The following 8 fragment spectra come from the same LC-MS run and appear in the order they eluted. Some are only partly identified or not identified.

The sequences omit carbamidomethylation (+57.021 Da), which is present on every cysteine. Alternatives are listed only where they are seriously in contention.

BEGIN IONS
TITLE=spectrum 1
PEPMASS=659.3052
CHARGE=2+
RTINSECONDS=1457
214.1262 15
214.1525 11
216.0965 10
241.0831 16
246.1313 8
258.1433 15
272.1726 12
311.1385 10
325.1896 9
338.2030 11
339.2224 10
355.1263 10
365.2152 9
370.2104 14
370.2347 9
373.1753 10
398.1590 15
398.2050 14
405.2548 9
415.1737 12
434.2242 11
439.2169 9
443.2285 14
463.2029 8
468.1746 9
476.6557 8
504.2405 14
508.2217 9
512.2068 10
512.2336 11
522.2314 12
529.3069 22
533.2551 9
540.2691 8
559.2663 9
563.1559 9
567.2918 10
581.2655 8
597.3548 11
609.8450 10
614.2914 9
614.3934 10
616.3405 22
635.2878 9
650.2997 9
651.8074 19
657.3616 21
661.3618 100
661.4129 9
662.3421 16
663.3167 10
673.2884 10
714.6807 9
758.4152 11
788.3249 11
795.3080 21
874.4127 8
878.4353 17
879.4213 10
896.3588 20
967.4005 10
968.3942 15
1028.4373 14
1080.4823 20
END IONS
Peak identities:
y2 272.1726
b4 311.1385
y8^2 504.2405
y4 529.3069
y10-H2O^2 559.2663
y5 616.3405
parent-H2O^2 650.2997
y7 878.4353
b10-H2O 1028.4373
Peptide call: [Gln->pyro-Glu]-QAAGEDFSKEPR
Certainty: fairly confident, 90%
Intensity explained: 15% | Bond coverage: 5 of 11

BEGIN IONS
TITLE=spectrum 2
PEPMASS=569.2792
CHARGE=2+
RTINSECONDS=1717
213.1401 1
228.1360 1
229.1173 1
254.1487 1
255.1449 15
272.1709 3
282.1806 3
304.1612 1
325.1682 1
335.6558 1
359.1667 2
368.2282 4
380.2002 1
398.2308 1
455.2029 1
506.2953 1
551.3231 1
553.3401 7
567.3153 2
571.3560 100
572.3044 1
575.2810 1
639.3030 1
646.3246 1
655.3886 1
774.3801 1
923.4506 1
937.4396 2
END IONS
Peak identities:
y5 575.2810
y6 646.3246
y7 774.3801
y8 937.4396
Peptide call: SLYQADIDGR
Certainty: fairly confident, 90%
Intensity explained: 4% | Bond coverage: 4 of 9

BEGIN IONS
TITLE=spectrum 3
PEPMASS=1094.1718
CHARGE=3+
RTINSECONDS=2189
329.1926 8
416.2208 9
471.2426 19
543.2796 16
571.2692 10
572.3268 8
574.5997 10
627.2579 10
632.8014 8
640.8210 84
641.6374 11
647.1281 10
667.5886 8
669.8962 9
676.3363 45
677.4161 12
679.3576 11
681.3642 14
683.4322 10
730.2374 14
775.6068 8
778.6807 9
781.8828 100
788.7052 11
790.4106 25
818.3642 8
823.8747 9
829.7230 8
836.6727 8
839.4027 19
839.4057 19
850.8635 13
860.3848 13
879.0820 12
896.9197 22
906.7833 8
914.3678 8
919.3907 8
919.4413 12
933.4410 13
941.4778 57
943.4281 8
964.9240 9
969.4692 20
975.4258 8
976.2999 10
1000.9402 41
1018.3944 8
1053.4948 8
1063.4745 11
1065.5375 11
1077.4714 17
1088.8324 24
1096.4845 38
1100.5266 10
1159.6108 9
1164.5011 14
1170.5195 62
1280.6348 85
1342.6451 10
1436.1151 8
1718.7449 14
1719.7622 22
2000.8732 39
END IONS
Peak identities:
y3 329.1926
y4 416.2208
y9^2 471.2426
y13^2 640.8210
y14^2 676.3363
y16^2 781.8828
b6 790.4106
y17^2 839.4027
b13-H2O^2 850.8635
y9 941.4778
b16^2 1000.9402
b8 1065.5375
b20^2 1170.5195
y13 1280.6348
b10 1342.6451
b13 1718.7449
b13 M+1 1719.7622
b16 2000.8732
Peptide call: VREELYFQNYM[Oxidation]NDPNAPGGQPATQQSGPR
Certainty: fairly confident, 90%
Intensity explained: 55% | Bond coverage: 10 of 28

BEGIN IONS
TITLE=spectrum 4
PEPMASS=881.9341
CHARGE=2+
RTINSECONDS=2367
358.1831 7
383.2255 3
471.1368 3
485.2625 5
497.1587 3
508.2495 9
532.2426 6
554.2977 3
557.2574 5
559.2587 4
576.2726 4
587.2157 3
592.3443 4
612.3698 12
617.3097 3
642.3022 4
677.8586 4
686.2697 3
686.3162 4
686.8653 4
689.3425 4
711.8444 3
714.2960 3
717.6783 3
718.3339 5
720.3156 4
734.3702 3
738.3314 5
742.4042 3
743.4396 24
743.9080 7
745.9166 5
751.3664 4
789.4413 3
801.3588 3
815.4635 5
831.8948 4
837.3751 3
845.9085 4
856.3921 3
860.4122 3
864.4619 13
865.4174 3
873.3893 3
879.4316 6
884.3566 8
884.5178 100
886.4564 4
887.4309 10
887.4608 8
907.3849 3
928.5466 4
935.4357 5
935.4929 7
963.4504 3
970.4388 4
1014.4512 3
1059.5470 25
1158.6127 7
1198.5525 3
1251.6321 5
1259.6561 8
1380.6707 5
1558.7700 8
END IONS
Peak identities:
y6 612.3698
b7-H2O 686.3162
y7-NH3 742.4042
b8-NH3 801.3588
y10 1059.5470
y11 1158.6127
y12 1259.6561
y15-H2O 1558.7700
Peptide call: EGAVM[Oxidation]TVNGEFPGPTIK
Certainty: fairly confident, 90%
Intensity explained: 16% | Bond coverage: 4 of 16

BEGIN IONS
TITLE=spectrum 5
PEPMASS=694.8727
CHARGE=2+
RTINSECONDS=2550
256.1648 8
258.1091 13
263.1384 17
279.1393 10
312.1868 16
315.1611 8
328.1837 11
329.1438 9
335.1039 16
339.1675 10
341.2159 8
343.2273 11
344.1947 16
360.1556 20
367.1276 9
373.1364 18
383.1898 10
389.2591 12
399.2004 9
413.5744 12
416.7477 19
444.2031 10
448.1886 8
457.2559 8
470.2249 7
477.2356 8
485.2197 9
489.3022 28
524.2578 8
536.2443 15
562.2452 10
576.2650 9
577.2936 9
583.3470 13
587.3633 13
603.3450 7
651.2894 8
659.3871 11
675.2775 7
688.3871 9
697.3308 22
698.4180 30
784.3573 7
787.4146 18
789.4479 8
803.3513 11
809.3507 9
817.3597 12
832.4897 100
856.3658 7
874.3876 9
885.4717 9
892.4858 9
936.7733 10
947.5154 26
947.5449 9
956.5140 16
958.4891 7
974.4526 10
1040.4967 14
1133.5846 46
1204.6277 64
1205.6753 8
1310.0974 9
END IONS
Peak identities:
b3 256.1648
AGE internal 258.1091
PFV internal 344.1947
DPF internal 360.1556
AGED internal 373.1364
y8^2 416.7477
y5 489.3022
y8 832.4897
y9 947.5154
b11-H2O 1040.4967
y11 1133.5846
y12 1204.6277
Peptide call: AIAGEDPFVTGIAK
Certainty: fairly confident, 90%
Intensity explained: 40% | Bond coverage: 5 of 13

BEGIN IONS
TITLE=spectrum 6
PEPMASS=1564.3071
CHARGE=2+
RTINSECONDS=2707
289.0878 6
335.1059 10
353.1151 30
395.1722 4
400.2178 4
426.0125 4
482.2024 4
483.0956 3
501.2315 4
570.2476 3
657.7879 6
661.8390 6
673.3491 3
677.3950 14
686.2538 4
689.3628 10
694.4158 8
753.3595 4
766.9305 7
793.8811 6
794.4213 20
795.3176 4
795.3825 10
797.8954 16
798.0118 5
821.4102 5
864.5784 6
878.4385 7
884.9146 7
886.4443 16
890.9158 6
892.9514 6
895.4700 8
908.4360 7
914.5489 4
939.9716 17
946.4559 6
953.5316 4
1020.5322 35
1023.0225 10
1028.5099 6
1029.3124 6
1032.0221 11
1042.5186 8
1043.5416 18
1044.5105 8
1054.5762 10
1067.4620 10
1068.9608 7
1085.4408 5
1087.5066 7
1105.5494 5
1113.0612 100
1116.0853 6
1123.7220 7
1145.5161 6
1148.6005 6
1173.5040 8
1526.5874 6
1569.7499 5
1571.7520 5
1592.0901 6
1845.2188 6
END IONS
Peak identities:
y6-NH3 677.3950
y6 694.4158
y15-H2O^2 766.9305
y9 953.5316
y10 1054.5762
b12-H2O 1087.5066
b12 1105.5494
Peptide call: VTSASATGESLTSEQQNGLLVTTASPHSLLK
Certainty: tentative, 60%

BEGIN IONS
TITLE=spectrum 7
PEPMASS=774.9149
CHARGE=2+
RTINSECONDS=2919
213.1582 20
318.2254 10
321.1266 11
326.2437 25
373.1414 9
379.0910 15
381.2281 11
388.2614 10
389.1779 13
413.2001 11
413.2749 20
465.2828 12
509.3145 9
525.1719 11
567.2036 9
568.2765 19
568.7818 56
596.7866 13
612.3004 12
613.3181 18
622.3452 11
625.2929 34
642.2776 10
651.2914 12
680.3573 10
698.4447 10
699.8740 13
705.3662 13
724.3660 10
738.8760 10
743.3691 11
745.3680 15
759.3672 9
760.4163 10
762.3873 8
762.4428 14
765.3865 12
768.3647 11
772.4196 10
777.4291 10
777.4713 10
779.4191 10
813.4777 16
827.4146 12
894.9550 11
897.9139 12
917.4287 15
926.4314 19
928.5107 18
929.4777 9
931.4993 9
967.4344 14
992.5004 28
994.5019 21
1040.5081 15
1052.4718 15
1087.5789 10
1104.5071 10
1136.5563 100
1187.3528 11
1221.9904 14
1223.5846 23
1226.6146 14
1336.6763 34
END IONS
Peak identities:
b2 213.1582
b3 326.2437
SPID internal 413.2001
b4 413.2749
y10^2 568.7818
y11^2 612.3004
y5 625.2929
y6 724.3660
y8 926.4314
y10 1136.5563
y11 1223.5846
y12 1336.6763
Peptide call: VILSPIDSVADTYR
Certainty: fairly confident, 90%
Intensity explained: 36% | Bond coverage: 6 of 13

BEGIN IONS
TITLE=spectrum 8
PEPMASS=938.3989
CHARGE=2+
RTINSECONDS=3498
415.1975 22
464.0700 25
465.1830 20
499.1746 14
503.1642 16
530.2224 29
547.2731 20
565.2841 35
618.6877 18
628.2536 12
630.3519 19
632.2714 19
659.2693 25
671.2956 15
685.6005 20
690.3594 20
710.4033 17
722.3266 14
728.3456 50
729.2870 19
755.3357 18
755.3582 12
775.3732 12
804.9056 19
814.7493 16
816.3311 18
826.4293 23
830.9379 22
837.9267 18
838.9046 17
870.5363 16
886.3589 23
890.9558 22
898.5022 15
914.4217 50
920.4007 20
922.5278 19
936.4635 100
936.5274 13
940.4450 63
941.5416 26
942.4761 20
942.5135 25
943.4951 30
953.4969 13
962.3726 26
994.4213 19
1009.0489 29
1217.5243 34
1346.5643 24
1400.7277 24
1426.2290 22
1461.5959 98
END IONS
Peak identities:
b3 415.1975
b4 530.2224
y5-H2O 547.2731
y5 565.2841
b5 659.2693
y6 728.3456
y7 914.4217
b8 962.3726
y10 1217.5243
y11 1346.5643
y12 1461.5959
Peptide call: DLWDESSEWYSETTK
Certainty: fairly confident, 90%
Intensity explained: 31% | Bond coverage: 6 of 14

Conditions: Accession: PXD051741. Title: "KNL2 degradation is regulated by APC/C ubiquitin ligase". The sample material stems from Arabidopsis thaliana. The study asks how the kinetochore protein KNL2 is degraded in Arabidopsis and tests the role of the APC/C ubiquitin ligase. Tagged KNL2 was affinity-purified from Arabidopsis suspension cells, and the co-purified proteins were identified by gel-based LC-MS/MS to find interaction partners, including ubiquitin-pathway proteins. Conditions of this sample: extract: IgG bead affinity purification, in-gel tryptic digest. Protein digestion was performed with trypsin. Mass spectrometer used: maXis.